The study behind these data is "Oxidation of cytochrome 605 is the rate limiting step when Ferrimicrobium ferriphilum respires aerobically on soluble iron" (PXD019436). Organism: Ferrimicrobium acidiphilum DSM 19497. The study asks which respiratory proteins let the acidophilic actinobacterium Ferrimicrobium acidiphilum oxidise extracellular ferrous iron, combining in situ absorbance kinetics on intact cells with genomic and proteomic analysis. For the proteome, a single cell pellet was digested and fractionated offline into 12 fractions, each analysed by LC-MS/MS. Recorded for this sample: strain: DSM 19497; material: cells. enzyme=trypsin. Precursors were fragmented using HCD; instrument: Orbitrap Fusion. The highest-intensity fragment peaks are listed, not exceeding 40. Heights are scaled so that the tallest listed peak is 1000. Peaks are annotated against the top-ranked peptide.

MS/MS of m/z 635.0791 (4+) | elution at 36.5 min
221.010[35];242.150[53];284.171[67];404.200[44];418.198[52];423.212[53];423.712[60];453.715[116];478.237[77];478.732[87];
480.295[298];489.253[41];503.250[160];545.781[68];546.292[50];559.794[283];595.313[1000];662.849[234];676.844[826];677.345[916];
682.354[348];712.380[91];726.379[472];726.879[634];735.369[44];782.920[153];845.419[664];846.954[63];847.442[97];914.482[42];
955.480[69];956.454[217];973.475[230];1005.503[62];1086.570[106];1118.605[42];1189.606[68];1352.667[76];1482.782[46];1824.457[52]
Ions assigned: y2 (284.171); y4 (480.295); y6 (682.354); y7 (845.419); y7++ (423.212); y8 (973.475); y9 (1086.570); b8++ (418.198); b9++ (453.715); b10 (1005.503); b10++ (503.250); b11++ (559.794); b12 (1189.606); b13 (1352.667); b13++ (676.844); b14++ (726.379); b15++ (782.920); b16++ (846.954); y8-NH3 (956.454); y8-H2O++ (478.237); y8-NH3++ (478.732); internal LQ (242.150); b13++ isotope (677.345); b14++ isotope (726.879)
Peptide call: VAFHEGGHAVLAYVLQYSDPVHK (confident, 99%)
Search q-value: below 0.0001; Measured neutral mass: 2536.287 Da